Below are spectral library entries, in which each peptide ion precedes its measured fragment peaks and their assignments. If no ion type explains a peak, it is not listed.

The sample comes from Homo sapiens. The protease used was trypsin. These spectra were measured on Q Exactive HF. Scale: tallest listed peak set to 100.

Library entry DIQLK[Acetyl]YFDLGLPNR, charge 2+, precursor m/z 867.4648
<peaks>
120.081,14 imm(F)
126.091,42 imm(K(ac)-NH3)
175.119,15 y1
201.124,63 a2
214.155,13 internal-IQ-CO
229.118,28 b2
242.151,14 internal-IQ
284.196,15 internal-LK[Acetyl]
357.176,59 b3
369.187,34 y3-NH3
386.215,100 y3
470.261,17 b4
499.300,18 y4
556.318,42 y5
669.403,56 y6
784.429,27 y7
931.497,31 y8
1094.559,84 y9
1264.667,40 y10
1377.748,30 y11
</peaks>
Posterior probability: 0.99

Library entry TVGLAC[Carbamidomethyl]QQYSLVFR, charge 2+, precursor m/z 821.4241
<peaks>
120.081,21 imm(F)
173.128,100 a2
175.118,27 y1
201.123,47 b2
258.145,85 b3
322.187,32 y2
592.279,31 y9-NH3 2+
784.437,39 y6
1040.566,38 y8
1200.568,69 y9
1271.613,61 y10
1441.737,29 y12
1442.738,31 y12 isotope
</peaks>
Posterior probability: 0.99

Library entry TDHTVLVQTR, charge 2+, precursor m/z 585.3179
<peaks>
110.071,100 imm(H)
158.092,5 y1-NH3
175.119,14 y1
239.114,16 internal-HT
253.093,9 internal-DH
336.130,17 b3-H2O
354.139,24 b3
404.226,14 y3
437.176,11 b4-H2O
455.188,13 b4
468.274,61 y8-H2O 2+
477.281,16 y8 2+
485.283,20 y4-H2O
503.290,26 y4
536.246,12 b5-H2O
576.313,15 prec-H2O 2+
616.376,52 y5
667.329,6 b6
715.444,64 y6
816.491,69 y7
953.550,8 y8
</peaks>
Posterior probability: 0.99

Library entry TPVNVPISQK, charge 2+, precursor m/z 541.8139
<peaks>
84.045,27 imm(Q-NH3)
84.081,62 imm(K-NH3)
86.097,56 imm(L/I)
101.072,41 imm(Q)
129.103,53 y1-H2O
130.087,22 y1-NH3
147.113,35 y1
171.113,42 a2
199.108,31 b2
257.160,15 y2-H2O
258.145,27 y2-NH3
275.171,22 y2
311.172,27 internal-PVN
362.203,36 y3
412.222,24 b4
511.289,14 b5
572.337,100 y5
785.454,23 y7
</peaks>
Posterior probability: 0.99